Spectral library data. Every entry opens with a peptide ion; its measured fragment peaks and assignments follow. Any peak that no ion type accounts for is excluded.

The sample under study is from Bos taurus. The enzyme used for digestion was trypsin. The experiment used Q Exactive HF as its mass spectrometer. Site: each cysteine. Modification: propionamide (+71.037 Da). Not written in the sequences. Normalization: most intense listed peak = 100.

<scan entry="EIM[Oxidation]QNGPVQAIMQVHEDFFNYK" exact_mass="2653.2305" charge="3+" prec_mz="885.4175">
<mz_array>215.140 243.135 310.177 372.160 389.187 500.217 518.221 615.249 655.301 821.389 833.384 876.427 962.436 983.485 1011.984 1068.994 1099.489 1124.519 1198.574 1457.663</mz_array>
<intensity_array>66 43 35 100 36 28 25 24 28 72 41 34 40 35 90 34 99 33 44 58</intensity_array>
<annotation>"a(2)+" "b(2)+" "y(2)+" "b(3)-H2O+" "int. IM[Oxidation]Q" "b(4)-H2O+" "b(4)+" "b(5)-NH3+" "y(10)-NH3++" "y(13)++" "y(6)+" "y(14)-H2O++" "y(7)+" "y(16)++" "y(17)++" "y(18)++" "y(8)+" "y(19)-NH3++" "y(9)+" "y(11)+"</annotation>
</scan>
Confidence in the match: 0.99

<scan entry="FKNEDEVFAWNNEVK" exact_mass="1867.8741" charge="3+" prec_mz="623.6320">
<mz_array>129.102 130.086 147.113 159.091 191.117 219.112 229.094 230.129 244.092 245.076 246.180 258.123 276.171 358.135 375.224 382.168 386.685 472.239 488.160 489.265 519.252 544.216 586.282 603.309 634.280 745.313 746.303 763.323 772.359 789.388 843.398 844.383 845.375 860.426 862.393 1007.491 1009.474 1080.497</mz_array>
<intensity_array>37 11 24 43 17 13 7 7 10 8 16 8 10 11 6 6 11 6 12 18 5 7 8 49 13 7 10 30 9 100 6 12 14 71 48 35 14 7</intensity_array>
<annotation>"y(1)-H2O+" "y(1)-NH3+" "y(1)+" "W immonium" "int. FA-CO" "int. FA" "int. NN" "int. AW-CO" "int. NE" "int. ED" "y(2)+" "int. AW" "b(2)+" "int. NNE" "y(3)+" "b(6)++" "y(6)-NH3++" "y(4)-NH3+" "int. NEDE" "y(4)+" "b(4)+" "int. WNNE" "y(5)-NH3+" "y(5)+" "b(5)+" "b(6)-H2O+" "b(6)-NH3+" "b(6)+" "y(6)-NH3+" "y(6)+" "y(7)-NH3+" "b(7)-H2O+" "b(7)-NH3+" "y(7)+" "b(7)+" "y(8)+" "b(8)+" "b(9)+"</annotation>
</scan>
Confidence in the match: 0.99

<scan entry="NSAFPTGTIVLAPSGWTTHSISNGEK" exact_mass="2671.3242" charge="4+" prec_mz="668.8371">
<mz_array>185.094 185.165 201.123 202.082 213.160 245.125 255.109 273.119 333.176 357.176 420.192 428.192 436.220 447.220 500.909 534.253 569.329 647.339 658.812 702.337 719.381 734.365 741.851 742.348 750.857 758.342 776.361 786.374 842.917 854.396 871.428 889.438 892.448 970.490 972.478 988.514 1073.518 1403.650 1500.698</mz_array>
<intensity_array>7 10 7 33 13 5 5 30 6 6 6 6 9 7 13 9 7 5 12 12 15 14 6 18 100 13 10 32 10 8 22 8 5 4 16 8 16 6 11</intensity_array>
<annotation>"int. PS" "int. IV-CO" "int. SI" "b(2)+" "int. IV" "a(3)+" "b(3)-H2O+" "b(3)+" "y(3)+" "int. PTGT" "b(4)+" "int. PSGW" "y(8)++" "y(4)+" "y(14)+++" "y(5)+" "int. PTGTIV" "y(6)+" "y(12)++" "y(13)++" "y(21)+++" "y(7)+" "y(14)-H2O++" "y(14)-NH3++" "y(14)++" "b(8)-H2O+" "b(8)+" "y(15)++" "y(16)++" "y(8)-NH3+" "y(8)+" "b(9)+" "y(17)++" "b(10)-H2O+" "y(9)+" "b(10)+" "y(10)+" "y(13)+" "y(14)+"</annotation>
</scan>
Confidence in the match: 0.99

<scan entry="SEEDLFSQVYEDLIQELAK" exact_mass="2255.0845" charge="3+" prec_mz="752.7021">
<mz_array>189.087 200.140 216.098 217.082 218.151 293.114 315.166 331.234 371.191 460.280 461.146 484.279 571.312 574.235 588.331 701.420 703.299 721.297 808.346 814.504 918.378 929.518 936.387 1035.459 1058.566 1221.645 1320.706</mz_array>
<intensity_array>30 19 35 68 26 41 26 25 32 42 31 21 37 60 74 100 21 40 20 32 18 84 23 31 70 96 32</intensity_array>
<annotation>"a(2)+" "y(2)-H2O+" "int. SQ" "b(2)+" "y(2)+" "int. YE" "int. SQV" "y(3)+" "int. IQE" "y(4)+" "b(4)+" "int. LIQE" "y(5)-NH3+" "b(5)+" "y(5)+" "y(6)+" "b(6)-H2O+" "b(6)+" "b(7)+" "y(7)+" "b(8)-H2O+" "y(8)+" "b(8)+" "b(9)+" "y(9)+" "y(10)+" "y(11)+"</annotation>
</scan>
Confidence in the match: 0.99

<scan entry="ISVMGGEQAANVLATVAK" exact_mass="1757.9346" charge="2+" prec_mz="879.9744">
<mz_array>129.102 130.087 147.113 159.113 173.129 183.113 187.072 187.108 189.069 200.140 201.123 203.121 218.150 231.116 244.093 246.091 282.181 300.191 315.131 317.219 318.148 372.151 413.221 418.265 489.302 602.386 656.307 674.314 701.453 730.380 815.498 886.534 957.572 1067.609 1068.608 1085.630 1157.557 1214.670 1271.693 1310.700 1311.690 1328.716 1459.753</mz_array>
<intensity_array>10 4 11 6 7 12 6 6 4 5 27 9 28 5 9 4 100 45 5 15 5 4 4 32 34 32 5 5 14 12 30 59 53 4 13 42 6 15 35 4 9 88 32</intensity_array>
<annotation>"y(1)-H2O+" "y(1)-NH3+" "y(1)+" "int. SV-CO" "a(2)+" "b(2)-H2O+" "int. GE" "int. SV" "int. MG" "y(2)-H2O+" "b(2)+" "int. VM-CO" "y(2)+" "int. VM" "int. GGE" "int. MGG" "b(3)-H2O+" "b(3)+" "int. GEQ" "y(3)+" "int. SVM" "int. GGEQ" "b(4)-H2O+" "y(4)+" "y(5)+" "y(6)+" "b(7)-H2O+" "b(7)+" "y(7)+" "y(15)++" "y(8)+" "y(9)+" "y(10)+" "y(11)-H2O+" "y(11)-NH3+" "y(11)+" "b(12)+" "y(12)+" "y(13)+" "y(14)-H2O+" "y(14)-NH3+" "y(14)+" "y(15)+"</annotation>
</scan>
Confidence in the match: 0.99

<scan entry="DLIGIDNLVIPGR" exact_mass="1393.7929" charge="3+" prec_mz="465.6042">
<mz_array>143.118 165.100 171.113 175.119 201.123 229.117 312.164 329.192 343.161 399.223 400.184 442.276 541.346 883.494</mz_array>
<intensity_array>13 8 9 26 80 40 15 100 10 21 10 98 67 11</intensity_array>
<annotation>"int. IG-CO" "y(3)++" "int. IG" "y(1)+" "a(2)+" "b(2)+" "y(3)-NH3+" "y(3)+" "int. IDN" "b(4)+" "int. GIDN" "y(4)+" "y(5)+" "y(8)+"</annotation>
</scan>
Confidence in the match: 0.99